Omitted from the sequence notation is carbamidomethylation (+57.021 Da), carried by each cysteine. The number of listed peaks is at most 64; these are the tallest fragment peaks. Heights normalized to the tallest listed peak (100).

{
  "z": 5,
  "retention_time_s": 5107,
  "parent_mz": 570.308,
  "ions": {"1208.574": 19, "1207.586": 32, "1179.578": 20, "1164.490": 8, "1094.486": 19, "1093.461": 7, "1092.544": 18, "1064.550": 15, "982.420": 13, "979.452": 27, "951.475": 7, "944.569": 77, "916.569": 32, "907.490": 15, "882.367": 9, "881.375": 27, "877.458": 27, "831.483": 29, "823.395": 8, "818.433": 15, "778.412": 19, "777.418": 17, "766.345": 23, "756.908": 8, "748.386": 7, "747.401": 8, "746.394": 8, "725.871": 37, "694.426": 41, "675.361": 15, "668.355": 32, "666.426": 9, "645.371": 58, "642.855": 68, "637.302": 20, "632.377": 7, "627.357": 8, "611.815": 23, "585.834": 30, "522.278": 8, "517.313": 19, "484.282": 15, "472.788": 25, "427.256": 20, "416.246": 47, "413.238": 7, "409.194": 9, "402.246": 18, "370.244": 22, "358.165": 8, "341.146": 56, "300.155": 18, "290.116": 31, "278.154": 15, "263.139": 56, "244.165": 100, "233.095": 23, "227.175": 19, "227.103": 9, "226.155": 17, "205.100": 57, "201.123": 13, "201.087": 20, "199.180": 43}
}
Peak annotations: y2 at 244.165; y10++ at 611.815; y11++ at 668.355; y12++ at 725.871; b4 at 484.282; b6 at 694.426; b7 at 831.483; b7++ at 416.246; b8 at 944.569; b8++ at 472.788; b10++ at 585.834; b11++ at 642.855; b13++ at 756.908; y2-H2O at 226.155; a6 at 666.426; a8 at 916.569; PEN internal at 341.146
Possible identities:
1. VRDIPLHLPENIDLTVRGECYLPK, probability 90%
Explained intensity: 42%
From protein: DNA ligase (ligA, Q8DT49)
Protein's organism: Streptococcus mutans
Neutral mass: 2846.504 Da

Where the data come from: Sample from Streptococcus mutans serotype C. Bligh and Dyer protein extraction, trypsin/Lys-C digestion, nanoLC on C18 with a 260 min gradient, Q Exactive HF Orbitrap, label-free, data-dependent acquisition. Sample details: material: cytoplasmic membrane; medium: Terleckyj defined medium; genotype: srtA deletion. Digestion of the proteins employed trypsin. The measurements were made on Q Exactive HF.